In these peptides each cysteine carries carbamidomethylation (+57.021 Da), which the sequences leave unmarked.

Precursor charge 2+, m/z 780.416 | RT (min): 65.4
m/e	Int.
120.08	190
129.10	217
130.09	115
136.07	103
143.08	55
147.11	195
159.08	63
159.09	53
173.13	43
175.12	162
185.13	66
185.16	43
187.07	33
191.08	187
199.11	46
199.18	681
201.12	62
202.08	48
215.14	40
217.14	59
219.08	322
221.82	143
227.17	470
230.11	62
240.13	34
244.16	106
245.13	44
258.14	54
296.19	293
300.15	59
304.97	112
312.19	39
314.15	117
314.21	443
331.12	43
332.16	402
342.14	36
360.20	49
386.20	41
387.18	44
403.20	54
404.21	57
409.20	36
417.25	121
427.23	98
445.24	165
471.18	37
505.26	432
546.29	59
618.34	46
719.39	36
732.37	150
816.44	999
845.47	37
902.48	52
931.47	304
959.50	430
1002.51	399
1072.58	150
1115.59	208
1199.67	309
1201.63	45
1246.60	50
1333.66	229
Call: ILSMLADPTITQEK
Confidence: 99%
Molecular formula: C68H118N16O23S; Calculated monoisotopic mass: 1558.8276 Da; Explained intensity: 74%; Backbone bonds with an ion: 11 of 13; Protein match: Zinc finger protein 318 (Znf318, Q99PP2); Position in protein: 540-553; Observed mass: 1558.817 Da; Residues whose order the peaks leave open: Q12-E13
What each peak is:
- y1-H2O, 129.10
- y1-NH3, 130.09
- y1, 147.11
- internal LS-CO, 173.13
- internal LA, 185.13
- internal AD, 187.07
- internal SM-CO, 191.08
- internal PT, 199.11
- a2, 199.18
- internal LS, 201.12
- internal TI, 215.14
- internal ML-CO, 217.14
- internal SM, 219.08
- b2, 227.17
- internal TQ, 230.11
- internal ML, 245.13
- y2-H2O, 258.14
- b3-H2O, 296.19
- internal LAD, 300.15
- internal PTI, 312.19
- internal LSM-H2O, 314.15
- b3, 314.21
- internal LSM, 332.16
- y3-H2O, 386.20
- y3-NH3, 387.18
- internal SMLA, 403.20
- y3, 404.21
- a4, 417.25
- b4-H2O, 427.23
- b4, 445.24
- y4, 505.26
- y5, 618.34
- y6, 719.39
- y7, 816.44
- y8, 931.47
- y9, 1002.51
- y10, 1115.59
- y12, 1333.66
Looks chimeric with: SANSELGGIWSVGQR/2 at m/z 780.89, with b2 159.08, y1 175.12, y3 360.20, y5 546.29, y6 732.37, y8 902.48, y9 959.50, y10 1072.58, y11 1201.63

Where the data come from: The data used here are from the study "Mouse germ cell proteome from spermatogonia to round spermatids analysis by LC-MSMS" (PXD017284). The specimen is from Mus musculus. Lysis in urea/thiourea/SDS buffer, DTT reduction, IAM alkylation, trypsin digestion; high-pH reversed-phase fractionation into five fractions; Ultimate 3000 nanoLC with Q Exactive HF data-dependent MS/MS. Digestion of the proteins employed trypsin. Which instrument and fragmentation? Q Exactive HF and HCD.